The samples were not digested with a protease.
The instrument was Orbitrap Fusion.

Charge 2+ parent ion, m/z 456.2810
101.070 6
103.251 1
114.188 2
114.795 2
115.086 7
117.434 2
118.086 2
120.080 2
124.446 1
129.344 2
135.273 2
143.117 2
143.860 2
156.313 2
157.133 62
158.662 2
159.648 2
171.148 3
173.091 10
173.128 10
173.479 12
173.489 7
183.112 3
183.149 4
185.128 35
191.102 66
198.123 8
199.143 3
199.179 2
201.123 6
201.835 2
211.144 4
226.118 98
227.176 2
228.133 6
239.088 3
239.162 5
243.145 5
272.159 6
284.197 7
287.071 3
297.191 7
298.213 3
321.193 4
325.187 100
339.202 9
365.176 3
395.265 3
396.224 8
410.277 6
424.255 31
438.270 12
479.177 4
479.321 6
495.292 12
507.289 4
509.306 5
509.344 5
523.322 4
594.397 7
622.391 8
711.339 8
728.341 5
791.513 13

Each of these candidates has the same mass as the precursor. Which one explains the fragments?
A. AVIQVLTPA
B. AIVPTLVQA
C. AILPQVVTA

Option C. Matched b and y ions: 1 for A, 2 for B and 6 for C.

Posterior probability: 95%
What each peak is: PQV internal (325.19), y2+ (191.10), a2+ (157.13), b2+ (185.13), PQVV internal (424.26), LPQV internal (438.27), y2-H2O+ (173.09), LPQ internal (339.20), b6+ (622.39), a6+ (594.40), y3-H2O+ (272.16), imm Q (101.07), b5+ (523.32), b4+ (395.27), b3+ (298.21)